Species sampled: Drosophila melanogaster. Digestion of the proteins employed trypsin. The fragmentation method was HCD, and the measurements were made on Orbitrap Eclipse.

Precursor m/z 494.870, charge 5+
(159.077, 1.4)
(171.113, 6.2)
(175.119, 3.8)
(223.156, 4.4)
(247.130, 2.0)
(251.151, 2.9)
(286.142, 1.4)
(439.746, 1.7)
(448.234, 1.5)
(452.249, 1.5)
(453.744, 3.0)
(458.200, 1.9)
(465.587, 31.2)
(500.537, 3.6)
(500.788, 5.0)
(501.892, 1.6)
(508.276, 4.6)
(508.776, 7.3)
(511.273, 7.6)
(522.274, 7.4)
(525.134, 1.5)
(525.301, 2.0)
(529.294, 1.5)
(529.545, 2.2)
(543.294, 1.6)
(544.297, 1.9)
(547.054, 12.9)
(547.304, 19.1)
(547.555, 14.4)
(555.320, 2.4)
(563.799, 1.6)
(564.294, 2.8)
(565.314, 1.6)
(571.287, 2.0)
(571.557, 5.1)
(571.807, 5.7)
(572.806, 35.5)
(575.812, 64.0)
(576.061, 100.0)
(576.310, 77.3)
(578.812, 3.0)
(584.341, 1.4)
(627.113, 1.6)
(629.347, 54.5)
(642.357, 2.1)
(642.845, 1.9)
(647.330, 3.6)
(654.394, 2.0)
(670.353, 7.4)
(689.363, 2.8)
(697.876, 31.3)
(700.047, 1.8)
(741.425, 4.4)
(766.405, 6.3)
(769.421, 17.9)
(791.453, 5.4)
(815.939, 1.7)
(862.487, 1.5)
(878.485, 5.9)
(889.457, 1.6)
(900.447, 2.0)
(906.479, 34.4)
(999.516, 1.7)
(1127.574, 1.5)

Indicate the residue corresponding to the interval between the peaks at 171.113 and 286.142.
The residue mass of aspartate (D) is 115.027, which matches the gap of 115.029.

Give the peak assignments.
y1 +R (175.119), y3 +C[Carbamidomethyl]L (448.234), y5 +AQ (647.330), y8(2+) +VNR (508.776), y9(2+) +Q (572.806), y10(2+) +I (629.347), y11(2+) +H (697.876), y11(3+) (465.587), y12(2+) +H (766.405), y12(3+) (511.273), y13(2+) +V (815.939), y13(3+) (544.297), b2 +GL (171.113), b3 +D (286.142), y7-NH3 (900.447), y8-NH3 (999.516), y9-NH3 (1127.574), y9-NH3(2+) (564.294), y11-NH3(2+) (689.363), internal DADR (458.200)

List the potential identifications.
GLDADRLVVHHIQVNRAQC[Carbamidomethyl]LR (99%)

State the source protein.
Large ribosomal subunit protein uL22 (RpL17, Q9W3W8), residues 106 to 126.